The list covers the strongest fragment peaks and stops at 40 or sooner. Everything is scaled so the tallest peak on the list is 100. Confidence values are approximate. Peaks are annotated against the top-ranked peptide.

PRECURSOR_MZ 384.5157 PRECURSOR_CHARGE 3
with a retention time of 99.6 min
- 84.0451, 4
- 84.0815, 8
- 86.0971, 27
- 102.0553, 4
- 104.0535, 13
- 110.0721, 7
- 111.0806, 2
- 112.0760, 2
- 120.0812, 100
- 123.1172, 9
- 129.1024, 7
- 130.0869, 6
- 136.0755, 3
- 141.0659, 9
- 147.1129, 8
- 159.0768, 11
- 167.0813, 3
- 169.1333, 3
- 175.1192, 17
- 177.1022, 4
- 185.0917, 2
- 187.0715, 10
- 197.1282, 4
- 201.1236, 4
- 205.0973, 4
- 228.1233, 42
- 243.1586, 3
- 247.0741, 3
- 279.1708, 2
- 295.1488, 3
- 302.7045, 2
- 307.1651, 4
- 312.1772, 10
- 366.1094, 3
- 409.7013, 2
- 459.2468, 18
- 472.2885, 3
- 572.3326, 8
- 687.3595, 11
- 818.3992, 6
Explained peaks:
y1 +W: 205.0973
b4: 459.2468
b5 +L: 572.3326
b6 +D: 687.3595
b7 +M: 818.3992
b7^2+: 409.7013
imm. E-H2O: 84.0451
imm. K-NH3: 84.0815
imm. L/I: 86.0971
imm. E: 102.0553
imm. M: 104.0535
Possible identities: {"AMKQLDMEW": "more likely than not"}

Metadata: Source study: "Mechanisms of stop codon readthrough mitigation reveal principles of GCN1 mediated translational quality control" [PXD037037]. Species listed for the study: Caenorhabditis elegans and Homo sapiens. The proteins had been digested by trypsin. Acquired on Q Exactive HF with HCD.